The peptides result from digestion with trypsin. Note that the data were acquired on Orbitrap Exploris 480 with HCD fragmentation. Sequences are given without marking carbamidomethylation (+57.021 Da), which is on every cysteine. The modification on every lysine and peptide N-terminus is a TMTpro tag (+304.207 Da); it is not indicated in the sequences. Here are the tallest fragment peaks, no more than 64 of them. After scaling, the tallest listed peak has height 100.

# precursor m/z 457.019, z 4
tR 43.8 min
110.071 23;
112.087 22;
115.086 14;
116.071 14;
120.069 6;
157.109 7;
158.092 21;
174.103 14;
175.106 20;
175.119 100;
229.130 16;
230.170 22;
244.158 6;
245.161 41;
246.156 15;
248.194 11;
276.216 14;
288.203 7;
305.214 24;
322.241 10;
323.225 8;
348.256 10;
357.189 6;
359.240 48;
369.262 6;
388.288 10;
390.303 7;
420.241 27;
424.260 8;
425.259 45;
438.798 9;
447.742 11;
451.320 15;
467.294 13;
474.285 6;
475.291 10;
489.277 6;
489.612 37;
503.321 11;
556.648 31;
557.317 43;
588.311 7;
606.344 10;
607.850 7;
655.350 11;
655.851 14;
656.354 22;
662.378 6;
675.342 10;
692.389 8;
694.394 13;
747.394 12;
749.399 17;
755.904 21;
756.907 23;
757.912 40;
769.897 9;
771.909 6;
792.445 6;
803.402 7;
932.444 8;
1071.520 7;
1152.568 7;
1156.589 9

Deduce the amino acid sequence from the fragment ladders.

Precursor m/z 457.019, charge 4+, neutral mass 1824.047 Da.

y series, read from the C-terminus, beginning at water plus a proton (19.018):
y1 175.119: +156.101 = R
y2 246.156: +71.037 = A
y3 359.240: +113.084 = L/I
y5 588.311: +229.071 = a gap (could be D + N, in either order)
y6 675.342: +87.031 = S
y7 803.402: +128.060 = Q
y8 932.444: +129.042 = E
Gap between the last y ion and the whole peptide (MH+): 892.61 = a gap (could be K(+304.21) + R, after taking off the terminal +304.21, in either order)

What the steps support is [gap 892.61]EQS[gap 229.071]LAR; they leave the rest open. L stands for leucine or isoleucine, which have the same mass.

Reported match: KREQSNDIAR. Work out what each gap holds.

892.61 Da is (+304.21)-K(+304.21)R, whose residues add up to 892.610.
229.071 Da is ND, whose residues add up to 229.070.
The whole peptide comes to 1824.046 Da, against 1824.047 measured.

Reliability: confident, 99%
Marked peaks: 175.119 -> y1 | 246.156 -> y2 | 359.240 -> y3 | 588.311 -> y5 | 675.342 -> y6 | 803.402 -> y7 | 932.444 -> y8 | 369.262 -> b1++ | 489.612 -> b7+++ | 157.109 -> y1-H2O | 158.092 -> y1-NH3 | 229.130 -> y2-NH3 | 1071.520 -> y9-NH3 | 438.798 -> b2-NH3++ | 503.321 -> b3-NH3++ | 112.087 -> imm. R-NH3 | 305.214 -> whole tag